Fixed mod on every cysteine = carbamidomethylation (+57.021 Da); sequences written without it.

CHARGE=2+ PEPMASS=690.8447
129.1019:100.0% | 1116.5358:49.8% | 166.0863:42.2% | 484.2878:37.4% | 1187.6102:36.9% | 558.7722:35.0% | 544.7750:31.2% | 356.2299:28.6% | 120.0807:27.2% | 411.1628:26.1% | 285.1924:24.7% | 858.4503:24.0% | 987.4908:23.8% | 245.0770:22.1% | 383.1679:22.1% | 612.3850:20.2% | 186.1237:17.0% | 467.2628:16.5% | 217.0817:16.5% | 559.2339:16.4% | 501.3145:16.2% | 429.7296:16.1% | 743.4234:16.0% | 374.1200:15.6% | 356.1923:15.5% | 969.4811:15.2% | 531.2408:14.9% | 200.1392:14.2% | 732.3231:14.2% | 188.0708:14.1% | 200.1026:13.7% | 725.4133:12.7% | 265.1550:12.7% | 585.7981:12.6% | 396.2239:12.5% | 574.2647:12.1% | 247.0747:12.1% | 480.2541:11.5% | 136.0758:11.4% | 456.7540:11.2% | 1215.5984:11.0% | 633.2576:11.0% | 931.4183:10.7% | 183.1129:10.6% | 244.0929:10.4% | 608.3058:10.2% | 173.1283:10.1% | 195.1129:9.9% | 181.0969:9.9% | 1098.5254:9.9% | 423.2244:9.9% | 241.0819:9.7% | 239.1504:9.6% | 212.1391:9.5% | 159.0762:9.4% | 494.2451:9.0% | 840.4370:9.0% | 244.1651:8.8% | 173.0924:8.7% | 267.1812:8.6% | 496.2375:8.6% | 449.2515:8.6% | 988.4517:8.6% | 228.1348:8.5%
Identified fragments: 166.0863 y1 +F | 265.1550 y2 +V | 186.1237 b2 +KG | 285.1924 b3 +V | 356.2299 b4 +A | 484.2878 b5 +Q | 612.3850 b6 +K | 743.4234 b7 +M | 858.4503 b8 +D | 429.7296 b8²⁺ | 987.4908 b9 +E | 494.2451 b9²⁺ | 1116.5358 b10 +E | 558.7722 b10²⁺ | 1215.5984 b11 +V | 608.3058 b11²⁺ | 267.1812 b3-H2O | 467.2628 b5-NH3 | 725.4133 b7-H2O | 840.4370 b8-H2O | 969.4811 b9-H2O | 1098.5254 b10-H2O | 1187.6102 a11 | 200.1026 int. AQ | 217.0817 int. DE-CO | 228.1348 int. GVA | 245.0770 int. DE | 247.0747 int. MD | 356.1923 int. GVAQ | 374.1200 int. DEE | 120.0807 imm. F
Possible sequences:
* KGVAQKMDEEVF (99%)
Calculated mass: 1379.6755 Da
Share of listed intensity explained: 55%
Protein: Probable Hsp90 co-chaperone cdc37 (cdc-37, O02108)
Residues: 321-332
Taxon: Caenorhabditis elegans

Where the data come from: The sample was sourced from Caenorhabditis elegans. Sample conditions: strain: syp-4::ha(ie29); gfp::cosa-1(meIs8); genotype: HA-tagged SYP-4, GFP-tagged COSA-1; material: meiotic nuclei from germline; time: young adult (48 hours after L1); medium: peptone-enriched nematode growth medium with E. coli OP50; treatment: bait: anti-HA antibody (SYP-4::HA); extract: anti-HA immunoprecipitation, in-gel digestion. The digest was prepared with chymotrypsin.